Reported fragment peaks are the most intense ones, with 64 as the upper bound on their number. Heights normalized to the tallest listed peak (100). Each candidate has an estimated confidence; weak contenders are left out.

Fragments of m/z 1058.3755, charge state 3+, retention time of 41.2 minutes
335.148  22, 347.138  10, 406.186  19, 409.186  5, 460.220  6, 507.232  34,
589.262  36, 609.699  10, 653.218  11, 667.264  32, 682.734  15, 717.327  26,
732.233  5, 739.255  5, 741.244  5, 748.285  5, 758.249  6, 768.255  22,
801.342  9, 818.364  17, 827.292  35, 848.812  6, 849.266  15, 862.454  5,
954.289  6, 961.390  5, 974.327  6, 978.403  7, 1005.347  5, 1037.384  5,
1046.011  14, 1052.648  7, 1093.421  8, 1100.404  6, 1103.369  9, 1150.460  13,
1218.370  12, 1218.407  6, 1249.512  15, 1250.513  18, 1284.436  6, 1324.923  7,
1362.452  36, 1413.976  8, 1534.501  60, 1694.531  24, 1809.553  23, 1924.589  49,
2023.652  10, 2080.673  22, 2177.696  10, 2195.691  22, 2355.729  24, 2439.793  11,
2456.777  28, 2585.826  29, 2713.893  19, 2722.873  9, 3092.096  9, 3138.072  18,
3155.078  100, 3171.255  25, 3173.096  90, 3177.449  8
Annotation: y2 +C[+57.0215]R (335.148), y3 +A (406.186), y4 +T (507.232), y5 +C[+57.0215] (667.264), y6 +C[+57.0215] (827.292), y7 +M[+15.9949] (974.327), y8 +E (1103.369), y9 +D (1218.407), y9++ (609.699), y10++ +S (653.218), y11 +G (1362.452), y12++ +D (739.255), y13 +G (1534.501), y14 +C[+57.0215] (1694.531), y15 +D (1809.553), y16 +D (1924.589), y17 +V (2023.652), y18 +G (2080.673), y19 +D (2195.691), y20 +C[+57.0215] (2355.729), y21 +T (2456.777), y23 +EQ (2713.893), y24++ +L (1413.976), b3 +C[+57.0215]VS (347.138), b4 +L (460.220), b5 +E (589.262), b6 +Q (717.327), b7 +T (818.364), b8 +C[+57.0215] (978.403), b9 +D (1093.421), b10 +G (1150.460), b11 +V (1249.512), y16-NH3++ (954.289), y19-H2O (2177.696), b7-NH3 (801.342), parent (3173.096), b11 13C (1250.513)
Matches: {"C[+57.0215]VSLEQTC[+57.0215]DGVDDC[+57.0215]GDGSDEM[+15.9949]C[+57.0215]C[+57.0215]TAC[+57.0215]R": 0.99}
Molecular formula: C115H185N37O54S7
Theoretical neutral mass: 3172.0913 Da
Precursor mass error: +4.2 ppm
Share of listed intensity explained: 68%
Cleavages seen: 23 of 26
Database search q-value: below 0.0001
Measured neutral mass: 3172.105 Da
Stretches of unproven order: C1-S3, C26-R27

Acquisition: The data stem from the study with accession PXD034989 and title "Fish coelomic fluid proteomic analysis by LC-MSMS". Proteins were subjected to digestion with trypsin. Tandem mass spectra were obtained on timsTOF Pro.